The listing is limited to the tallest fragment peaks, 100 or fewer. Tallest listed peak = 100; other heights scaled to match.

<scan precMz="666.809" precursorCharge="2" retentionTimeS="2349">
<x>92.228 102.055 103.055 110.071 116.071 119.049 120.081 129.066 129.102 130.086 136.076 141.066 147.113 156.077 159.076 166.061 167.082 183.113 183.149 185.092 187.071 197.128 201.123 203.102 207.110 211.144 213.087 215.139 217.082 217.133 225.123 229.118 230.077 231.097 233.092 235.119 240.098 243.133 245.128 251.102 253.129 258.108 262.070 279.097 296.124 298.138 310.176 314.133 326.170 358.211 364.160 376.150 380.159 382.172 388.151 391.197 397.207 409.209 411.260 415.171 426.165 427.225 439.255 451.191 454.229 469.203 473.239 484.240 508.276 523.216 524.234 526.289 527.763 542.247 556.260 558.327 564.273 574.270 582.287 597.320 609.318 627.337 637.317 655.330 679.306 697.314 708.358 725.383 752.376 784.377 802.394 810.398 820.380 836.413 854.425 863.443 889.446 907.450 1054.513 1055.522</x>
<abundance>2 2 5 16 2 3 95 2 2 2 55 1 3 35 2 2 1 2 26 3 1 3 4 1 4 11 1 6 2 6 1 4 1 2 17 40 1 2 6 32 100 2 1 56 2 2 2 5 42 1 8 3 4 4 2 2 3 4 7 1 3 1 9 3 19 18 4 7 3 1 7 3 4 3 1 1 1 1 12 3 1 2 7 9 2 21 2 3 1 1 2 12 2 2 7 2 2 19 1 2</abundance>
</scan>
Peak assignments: y1+ 156.077; y2+ 253.129; y3+ 382.172; y4+ 469.203; y5+ 582.287; y6+ 697.314; y7+ 810.398; y8+ 907.450; y8++ 454.229; y9+ 1054.513; y9++ 527.763; b2+ 279.097; b3+ 426.165; b4+ 523.216; y2-H2O+ 235.119; y3-H2O+ 364.160; y4-H2O+ 451.191; y5-H2O+ 564.273; y6-H2O+ 679.306; y8-H2O+ 889.446; a2+ 251.102; internal IS-H2O 183.113; internal PL-CO 183.149; internal IS 201.123; internal PL 211.144; internal SE 217.082; internal FP-CO 217.133; internal LD 229.118; internal FP 245.128; internal SEP-H2O 296.124; internal SEP 314.133; internal PLD 326.170; internal FPL 358.211; internal PLDI 439.255; internal DFPL 473.239; internal PLDIS 526.289; internal PLDISE 655.330; imm. E 102.055; imm. H 110.071; imm. F 120.081; imm. Y 136.076; y9+ 13C 1055.522
Sequence: YDFPLDISEPH
Chance of being right: 0.99
Mods: none | Elemental formula: C62H85N13O20 | Calculated mass: 1331.6034 Da | Cleavages seen: 9 of 10 | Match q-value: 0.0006

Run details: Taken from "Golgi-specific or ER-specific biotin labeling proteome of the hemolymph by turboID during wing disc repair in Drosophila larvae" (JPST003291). Species: Drosophila melanogaster. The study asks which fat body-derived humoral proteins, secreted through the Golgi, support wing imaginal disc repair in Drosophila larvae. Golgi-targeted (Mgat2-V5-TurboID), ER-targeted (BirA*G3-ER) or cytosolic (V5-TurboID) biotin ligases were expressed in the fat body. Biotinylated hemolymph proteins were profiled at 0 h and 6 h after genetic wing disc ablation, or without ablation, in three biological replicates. Recorded for this sample: material: larval hemolymph; genotype: fat body Mgat2-V5-TurboID (Golgi-targeted); treatment: wing disc ablation. The proteins had been digested by trypsin. The mass spectrometer used was Q Exactive, with HCD as the fragmentation method.